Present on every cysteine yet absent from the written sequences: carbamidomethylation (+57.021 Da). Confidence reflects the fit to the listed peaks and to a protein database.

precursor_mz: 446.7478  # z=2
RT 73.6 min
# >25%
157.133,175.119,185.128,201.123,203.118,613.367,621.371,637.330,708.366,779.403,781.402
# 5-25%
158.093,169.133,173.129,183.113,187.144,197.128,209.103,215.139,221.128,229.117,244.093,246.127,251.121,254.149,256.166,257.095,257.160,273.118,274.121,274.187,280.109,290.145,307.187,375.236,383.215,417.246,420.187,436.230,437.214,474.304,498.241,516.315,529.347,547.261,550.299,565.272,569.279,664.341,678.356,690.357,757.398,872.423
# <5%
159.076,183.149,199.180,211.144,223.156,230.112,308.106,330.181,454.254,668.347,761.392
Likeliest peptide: LAASLFDR
Probability correct: 0.99
Molecular formula: C40H65N11O12
Calculated monoisotopic mass: 891.4814 Da
Precursor mass error: -0.4 ppm
Bonds covered: 7 of 7
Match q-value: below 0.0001
Protein match: 3-oxo-tetronate 4-phosphate decarboxylase (fucA, Q5LQD0)
Precursor neutral mass: 891.481 Da
Order not fixed by the main ion series: none
What each peak is: 157.133 a2, 158.093 y1-NH3, 159.076 internal AS, 173.129 internal SL-CO, 175.119 y1, 183.113 internal SL-H2O, 185.128 b2, 201.123 internal SL, 230.112 internal AAS, 256.166 b3, 273.118 y2-NH3, 290.145 y2, 420.187 y3-NH3, 437.214 y3, 550.299 y4, 637.330 y5, 690.357 y6-H2O, 708.366 y6, 761.392 y7-H2O, 779.403 y7

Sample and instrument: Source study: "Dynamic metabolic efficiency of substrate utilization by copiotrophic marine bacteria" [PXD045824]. The study's record names Alteromonas macleodii and Ruegeria pomeroyi DSS-3. The sample: strain: DSS-3; material: cells; medium: glucose + acetate. The proteins had been digested by trypsin. Acquisition was done on Orbitrap Fusion.